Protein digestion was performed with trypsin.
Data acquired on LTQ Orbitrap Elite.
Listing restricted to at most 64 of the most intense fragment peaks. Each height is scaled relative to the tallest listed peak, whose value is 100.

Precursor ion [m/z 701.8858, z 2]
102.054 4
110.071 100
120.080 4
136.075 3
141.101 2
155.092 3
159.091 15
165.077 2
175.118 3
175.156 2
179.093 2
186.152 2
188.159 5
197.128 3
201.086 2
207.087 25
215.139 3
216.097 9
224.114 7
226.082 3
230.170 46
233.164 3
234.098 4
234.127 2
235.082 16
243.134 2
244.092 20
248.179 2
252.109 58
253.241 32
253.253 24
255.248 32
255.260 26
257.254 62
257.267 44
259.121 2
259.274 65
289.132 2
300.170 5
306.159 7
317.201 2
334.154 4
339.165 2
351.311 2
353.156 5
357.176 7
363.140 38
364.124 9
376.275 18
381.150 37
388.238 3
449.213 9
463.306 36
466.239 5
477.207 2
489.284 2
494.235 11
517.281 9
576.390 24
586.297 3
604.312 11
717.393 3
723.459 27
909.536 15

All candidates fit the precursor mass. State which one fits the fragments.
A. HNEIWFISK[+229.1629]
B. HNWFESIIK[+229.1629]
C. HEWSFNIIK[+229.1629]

Candidate A. Matching b and y ions: 8 for A, 2 for B and 1 for C.

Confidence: near certain
Ions assigned: imm(E) = 102.054, imm(H) = 110.071, imm(F) = 120.080, imm(W) = 159.091, internal EI-CO = 215.139, internal NE-CO = 216.097, a(2) = 224.114, internal NE-H2O = 226.082, tag ion = 230.170, b(2)-H2O = 234.098, b(2)-NH3 = 235.082, internal EI = 243.134, internal NE = 244.092, b(2) = 252.109, internal IW = 300.170, internal WF-CO = 306.159, internal WF = 334.154, internal NEI-H2O = 339.165, a(3) = 353.156, internal NEI = 357.176, b(3)-H2O = 363.140, b(3)-NH3 = 364.124, y(1) = 376.275, b(3) = 381.150, y(2) = 463.306, a(4) = 466.239, b(4)-NH3 = 477.207, b(4) = 494.235, y(3) = 576.390, y(4) = 723.459, y(5) = 909.536